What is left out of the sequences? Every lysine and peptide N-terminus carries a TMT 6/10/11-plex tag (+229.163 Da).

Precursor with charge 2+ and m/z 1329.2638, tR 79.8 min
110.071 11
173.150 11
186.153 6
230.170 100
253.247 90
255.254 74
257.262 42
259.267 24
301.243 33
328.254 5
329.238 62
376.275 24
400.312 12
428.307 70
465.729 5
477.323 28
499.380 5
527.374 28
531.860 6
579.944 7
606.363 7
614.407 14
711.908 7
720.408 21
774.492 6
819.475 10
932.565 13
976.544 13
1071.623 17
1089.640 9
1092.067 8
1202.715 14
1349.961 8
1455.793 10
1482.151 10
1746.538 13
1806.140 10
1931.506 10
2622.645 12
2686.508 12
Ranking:
1) VVVSTSSSLLHTAVDLVNETK	99%
Mods: only the fixed ones; Theoretical neutral mass: 2656.5053 Da; Precursor mass error: +2.9 ppm; Intensity explained: 59%; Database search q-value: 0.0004; Precursor neutral mass: 2656.513 Da; Order not fixed by the main ion series: T5-S8, H11-D15
Peak annotations: 376.28 -> y1, 477.32 -> y2, 606.36 -> y3, 720.41 -> y4, 819.48 -> y5, 932.57 -> y6, 1455.79 -> y11, 329.24 -> b1, 428.31 -> b2, 527.37 -> b3, 614.41 -> b4, 976.54 -> b8, 1089.64 -> b9, 1202.72 -> b10, 1071.62 -> b9-H2O, 711.91 -> b12-H2O++, 301.24 -> a1, 400.31 -> a2, 499.38 -> a3, 110.07 -> imm. H, 230.17 -> intact tag

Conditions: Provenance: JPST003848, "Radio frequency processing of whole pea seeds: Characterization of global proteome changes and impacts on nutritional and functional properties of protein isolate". This one is from Lathyrus oleraceus subsp. oleraceus. Recorded for this sample: material: seed protein isolate. Enzymatic digestion was performed using trypsin. The data come from Q Exactive.